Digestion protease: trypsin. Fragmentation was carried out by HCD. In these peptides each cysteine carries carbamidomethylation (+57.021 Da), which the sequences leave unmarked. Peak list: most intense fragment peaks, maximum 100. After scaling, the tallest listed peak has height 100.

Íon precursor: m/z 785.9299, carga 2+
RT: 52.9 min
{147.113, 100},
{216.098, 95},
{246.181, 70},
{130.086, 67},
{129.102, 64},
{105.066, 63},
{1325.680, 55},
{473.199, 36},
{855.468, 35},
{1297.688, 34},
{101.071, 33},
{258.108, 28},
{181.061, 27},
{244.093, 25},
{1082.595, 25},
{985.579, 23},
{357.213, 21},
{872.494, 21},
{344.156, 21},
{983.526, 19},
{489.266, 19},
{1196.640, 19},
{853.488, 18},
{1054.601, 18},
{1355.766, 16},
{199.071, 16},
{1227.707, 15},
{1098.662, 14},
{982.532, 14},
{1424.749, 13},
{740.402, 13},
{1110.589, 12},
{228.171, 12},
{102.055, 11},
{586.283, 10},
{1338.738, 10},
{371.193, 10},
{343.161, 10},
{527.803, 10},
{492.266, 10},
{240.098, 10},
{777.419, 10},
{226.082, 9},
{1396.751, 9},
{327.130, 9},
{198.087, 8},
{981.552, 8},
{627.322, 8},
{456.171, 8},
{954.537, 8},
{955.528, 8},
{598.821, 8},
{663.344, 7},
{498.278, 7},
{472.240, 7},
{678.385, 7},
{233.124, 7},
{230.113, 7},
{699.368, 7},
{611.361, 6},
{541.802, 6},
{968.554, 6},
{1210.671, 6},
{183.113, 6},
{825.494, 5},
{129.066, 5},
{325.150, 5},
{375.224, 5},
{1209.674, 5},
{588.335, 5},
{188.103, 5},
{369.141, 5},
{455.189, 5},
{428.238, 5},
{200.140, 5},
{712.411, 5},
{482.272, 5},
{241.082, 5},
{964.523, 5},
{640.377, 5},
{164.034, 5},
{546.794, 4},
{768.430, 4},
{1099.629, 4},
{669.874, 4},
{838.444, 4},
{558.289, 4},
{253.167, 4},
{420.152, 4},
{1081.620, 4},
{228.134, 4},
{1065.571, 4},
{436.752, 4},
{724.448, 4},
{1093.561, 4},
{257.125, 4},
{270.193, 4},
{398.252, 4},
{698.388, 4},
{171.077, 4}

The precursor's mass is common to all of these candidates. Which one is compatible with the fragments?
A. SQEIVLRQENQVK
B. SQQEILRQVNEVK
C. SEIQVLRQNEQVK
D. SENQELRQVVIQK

B

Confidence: almost certain, 99%
Assigned peaks:
mz,ion
101.07,Q immonium
102.06,E immonium
129.10,y1-H2O
130.09,y1-NH3
147.11,y1
188.10,a2
198.09,b2-H2O
199.07,b2-NH3
200.14,int(QV-CO)
216.10,b2
226.08,int(NE-H2O)
228.13,int(QV)
228.17,y2-H2O
230.11,int(QE-CO)
240.10,int(QE-H2O)
244.09,int(NE)
246.18,y2
257.13,int(QQ)
258.11,int(QE)
270.19,int(LR)
325.15,int(VNE-H2O)
327.13,b3-NH3
343.16,int(VNE)
344.16,b3
357.21,y3-H2O
371.19,int(QEI)
375.22,y3
398.25,int(LRQ)
428.24,b7^2+
436.75,y7^2+
455.19,b4-H2O
456.17,b4-NH3
472.24,y4-NH3
473.20,b4
489.27,y4
492.27,b8^2+
498.28,int(RQVN)
541.80,b9^2+
558.29,a5
586.28,b5
588.34,y5
598.82,b10^2+
663.34,b11^2+
669.87,y11-NH3^2+
678.39,y11^2+
698.39,y6-H2O
699.37,b6
777.42,precursor-NH3^2+
838.44,b7-NH3
855.47,b7
872.49,y7
955.53,a8
968.55,y8-NH3
983.53,b8
985.58,y8
1054.60,a9
1065.57,b9-NH3
1082.60,b9
1098.66,y9
1196.64,b10
1210.67,y10-NH3
1227.71,y10
1297.69,a11
1325.68,b11
1338.74,y11-NH3
1355.77,y11
1396.75,a12
1424.75,b12